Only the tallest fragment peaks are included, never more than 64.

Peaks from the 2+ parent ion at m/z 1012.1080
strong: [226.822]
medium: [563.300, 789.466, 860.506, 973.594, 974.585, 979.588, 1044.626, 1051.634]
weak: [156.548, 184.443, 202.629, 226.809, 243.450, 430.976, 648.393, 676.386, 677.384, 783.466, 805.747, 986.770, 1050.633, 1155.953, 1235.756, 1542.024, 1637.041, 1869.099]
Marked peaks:
860.506	b5
789.466	b4
979.588	y6
973.594	b6
1044.626	b7
563.300	b2
676.386	b3
783.466	y4
1050.633	y7
648.393	a3
Proposed sequence: [TMTpro]-EELLAIAPVFGQK[TMTpro] (prob. 99%)
Precursor mass error: +0.2 ppm; Explained intensity: 33%; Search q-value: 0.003; Observed mass: 2022.201 Da; Residues the ladder does not order: E1-E2, P8-V9, F10-K13

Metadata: The proteins underwent trypsin digestion. Spectrometer: Orbitrap Fusion Lumos.